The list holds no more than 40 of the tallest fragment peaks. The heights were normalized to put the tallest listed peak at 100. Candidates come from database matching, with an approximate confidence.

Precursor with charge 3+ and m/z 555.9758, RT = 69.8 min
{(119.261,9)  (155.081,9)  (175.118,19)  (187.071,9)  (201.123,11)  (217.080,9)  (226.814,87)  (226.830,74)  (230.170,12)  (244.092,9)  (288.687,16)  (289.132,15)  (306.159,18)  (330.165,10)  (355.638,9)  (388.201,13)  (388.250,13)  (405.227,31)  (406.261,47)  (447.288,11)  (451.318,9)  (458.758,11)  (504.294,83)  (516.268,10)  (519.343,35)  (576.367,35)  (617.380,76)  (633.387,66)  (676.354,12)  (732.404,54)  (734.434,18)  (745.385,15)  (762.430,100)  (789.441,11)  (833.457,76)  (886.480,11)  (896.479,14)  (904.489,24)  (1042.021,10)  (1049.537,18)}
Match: [TMTpro]-TLGGEATDIVVMR
Confidence in the match: almost certain, 99%
Runners-up: none close
Theoretical neutral mass: 1664.9092 Da; Error: -2.2 ppm; Intensity explained: 69%; Backbone bonds with an ion: 11 of 12; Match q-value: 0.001; Neutral mass: 1664.906 Da; Termini: one end was not made by the enzyme; Order not fixed by the main ion series: A6-T7
Fragment matches:
{(119.261,9)(none)  (155.081,9)(none)  (175.118,19)(y1)  (187.071,9)(int(GE))  (201.123,11)(none)  (217.080,9)(int(TD))  (226.814,87)(none)  (226.830,74)(none)  (230.170,12)(none)  (244.092,9)(int(GGE))  (288.687,16)(none)  (289.132,15)(y2-NH3)  (306.159,18)(y2)  (330.165,10)(int(TDI))  (355.638,9)(none)  (388.201,13)(y3-NH3)  (388.250,13)(none)  (405.227,31)(y3)  (406.261,47)(b1)  (447.288,11)(none)  (451.318,9)(none)  (458.758,11)(none)  (504.294,83)(y4)  (516.268,10)(none)  (519.343,35)(b2)  (576.367,35)(b3)  (617.380,76)(y5)  (633.387,66)(b4)  (676.354,12)(none)  (732.404,54)(y6)  (734.434,18)(a5)  (745.385,15)(none)  (762.430,100)(b5)  (789.441,11)(none)  (833.457,76)(precursor^2)  (886.480,11)(y8-H2O)  (896.479,14)(none)  (904.489,24)(y8)  (1042.021,10)(none)  (1049.537,18)(b8)}

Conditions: Digested with trypsin. MS used: Orbitrap Fusion Lumos.